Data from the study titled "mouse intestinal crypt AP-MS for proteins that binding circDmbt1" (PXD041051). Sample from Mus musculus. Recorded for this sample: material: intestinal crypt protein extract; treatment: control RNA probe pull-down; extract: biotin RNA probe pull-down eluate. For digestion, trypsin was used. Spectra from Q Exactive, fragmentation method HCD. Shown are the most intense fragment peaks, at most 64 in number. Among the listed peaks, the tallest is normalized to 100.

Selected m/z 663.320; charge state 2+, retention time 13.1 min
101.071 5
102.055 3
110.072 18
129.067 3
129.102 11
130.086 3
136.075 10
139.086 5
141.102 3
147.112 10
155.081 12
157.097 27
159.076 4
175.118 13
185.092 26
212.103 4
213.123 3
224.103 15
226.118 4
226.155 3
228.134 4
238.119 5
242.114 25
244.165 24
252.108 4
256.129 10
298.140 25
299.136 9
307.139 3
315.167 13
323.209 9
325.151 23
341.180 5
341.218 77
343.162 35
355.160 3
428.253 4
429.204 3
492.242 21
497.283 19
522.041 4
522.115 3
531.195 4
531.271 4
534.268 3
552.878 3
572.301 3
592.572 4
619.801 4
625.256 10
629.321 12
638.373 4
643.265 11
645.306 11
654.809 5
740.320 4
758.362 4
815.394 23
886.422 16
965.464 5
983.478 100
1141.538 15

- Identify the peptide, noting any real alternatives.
  * SPGTPAGEGSGSPPK, probability 0.99

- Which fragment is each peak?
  {"101.071": "AG-CO internal", "102.055": "imm(E)", "129.067": "AG internal", "129.102": "y1-H2O", "130.086": "y1-NH3", "147.112": "y1", "155.081": "PG internal", "157.097": "a2", "159.076": "GT internal", "185.092": "b2", "224.103": "b3-H2O", "226.118": "PAG internal", "226.155": "y2-H2O", "238.119": "PGT-H2O internal", "242.114": "b3", "244.165": "y2", "256.129": "PGT internal", "315.167": "y7++", "323.209": "y3-H2O", "325.151": "b4-H2O", "341.218": "y3", "343.162": "b4", "355.160": "PAGE internal", "428.253": "y4", "492.242": "y11++", "572.301": "y6", "619.801": "y14++", "629.321": "y7", "654.809": "parent-NH3++", "758.362": "y8", "815.394": "y9", "886.422": "y10", "965.464": "y11-H2O", "983.478": "y11", "1141.538": "y13"}

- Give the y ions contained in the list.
  y1, y2, y3, y4, y6, y7, y8, y9, y10, y11, y13 and y14.

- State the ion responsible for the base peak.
  m/z 983.478 is identified as y11, representing the last 11 residues (PAGEGSGSPPK), charge 1+.